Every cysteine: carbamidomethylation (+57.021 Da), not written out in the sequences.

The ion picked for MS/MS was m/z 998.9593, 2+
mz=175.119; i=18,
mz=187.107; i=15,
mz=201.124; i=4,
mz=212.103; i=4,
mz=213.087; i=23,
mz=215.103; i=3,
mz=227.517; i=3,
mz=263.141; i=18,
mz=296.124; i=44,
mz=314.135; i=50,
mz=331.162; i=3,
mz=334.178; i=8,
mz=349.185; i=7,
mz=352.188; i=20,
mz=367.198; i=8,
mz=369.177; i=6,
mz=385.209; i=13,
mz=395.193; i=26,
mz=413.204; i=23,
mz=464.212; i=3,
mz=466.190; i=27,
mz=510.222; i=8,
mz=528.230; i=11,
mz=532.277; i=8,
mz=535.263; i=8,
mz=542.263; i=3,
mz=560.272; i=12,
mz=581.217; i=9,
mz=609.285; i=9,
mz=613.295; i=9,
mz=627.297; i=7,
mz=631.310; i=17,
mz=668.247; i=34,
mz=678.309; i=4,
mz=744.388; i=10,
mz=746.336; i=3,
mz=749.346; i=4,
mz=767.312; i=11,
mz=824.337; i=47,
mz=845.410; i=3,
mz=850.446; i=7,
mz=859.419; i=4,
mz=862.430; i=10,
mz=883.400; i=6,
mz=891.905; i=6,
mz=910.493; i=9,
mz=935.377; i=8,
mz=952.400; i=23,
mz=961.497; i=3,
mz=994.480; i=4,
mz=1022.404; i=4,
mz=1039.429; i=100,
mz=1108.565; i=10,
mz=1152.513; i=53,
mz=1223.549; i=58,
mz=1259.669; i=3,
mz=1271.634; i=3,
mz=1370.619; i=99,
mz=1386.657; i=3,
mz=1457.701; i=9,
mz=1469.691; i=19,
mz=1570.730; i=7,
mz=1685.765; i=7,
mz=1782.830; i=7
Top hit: DVPDTVFALSQGVSDCMR, probability 99%
Elemental formula: C83H133N23O30S2
Theoretical neutral mass: 1995.9030 Da
Error: +0.5 ppm
Matched intensity: 77%
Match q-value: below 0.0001
Source protein: Cephalosporin hydroxylase family protein (MXAN_4410, Q1D442)
Residues the ladder does not order: D1-V2, C16-M17
Matched peaks:
mz=175.119; i=18; ann=y1+,
mz=187.107; i=15; ann=a2+,
mz=201.124; i=4; ann=internal TV,
mz=212.103; i=4; ann=?,
mz=213.087; i=23; ann=internal PD,
mz=215.103; i=3; ann=b2+,
mz=227.517; i=3; ann=?,
mz=263.141; i=18; ann=?,
mz=296.124; i=44; ann=internal PDT-H2O,
mz=314.135; i=50; ann=internal PDT,
mz=331.162; i=3; ann=?,
mz=334.178; i=8; ann=?,
mz=349.185; i=7; ann=?,
mz=352.188; i=20; ann=?,
mz=367.198; i=8; ann=?,
mz=369.177; i=6; ann=?,
mz=385.209; i=13; ann=?,
mz=395.193; i=26; ann=?,
mz=413.204; i=23; ann=internal VPDT,
mz=464.212; i=3; ann=?,
mz=466.190; i=27; ann=y3+,
mz=510.222; i=8; ann=b5-H2O+,
mz=528.230; i=11; ann=b5+,
mz=532.277; i=8; ann=?,
mz=535.263; i=8; ann=?,
mz=542.263; i=3; ann=?,
mz=560.272; i=12; ann=internal PDTVF,
mz=581.217; i=9; ann=y4+,
mz=609.285; i=9; ann=b6-H2O+,
mz=613.295; i=9; ann=?,
mz=627.297; i=7; ann=b6+,
mz=631.310; i=17; ann=internal PDTVFA,
mz=668.247; i=34; ann=y5+,
mz=678.309; i=4; ann=?,
mz=744.388; i=10; ann=?,
mz=746.336; i=3; ann=?,
mz=749.346; i=4; ann=?,
mz=767.312; i=11; ann=y6+,
mz=824.337; i=47; ann=y7+,
mz=845.410; i=3; ann=b8+,
mz=850.446; i=7; ann=?,
mz=859.419; i=4; ann=?,
mz=862.430; i=10; ann=?,
mz=883.400; i=6; ann=y16-NH3++,
mz=891.905; i=6; ann=y16++,
mz=910.493; i=9; ann=?,
mz=935.377; i=8; ann=y8-NH3+,
mz=952.400; i=23; ann=y8+,
mz=961.497; i=3; ann=?,
mz=994.480; i=4; ann=?,
mz=1022.404; i=4; ann=y9-NH3+,
mz=1039.429; i=100; ann=y9+,
mz=1108.565; i=10; ann=?,
mz=1152.513; i=53; ann=y10+,
mz=1223.549; i=58; ann=y11+,
mz=1259.669; i=3; ann=?,
mz=1271.634; i=3; ann=?,
mz=1370.619; i=99; ann=y12+,
mz=1386.657; i=3; ann=?,
mz=1457.701; i=9; ann=?,
mz=1469.691; i=19; ann=y13+,
mz=1570.730; i=7; ann=y14+,
mz=1685.765; i=7; ann=y15+,
mz=1782.830; i=7; ann=y16+

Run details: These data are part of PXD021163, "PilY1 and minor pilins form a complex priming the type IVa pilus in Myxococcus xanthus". The sample analysed here came from Myxococcus xanthus DK 1622. Experimental condition: strain: DK1622 derivative. Proteolysis: trypsin. The mass spectrometer used for acquisition was Q Exactive.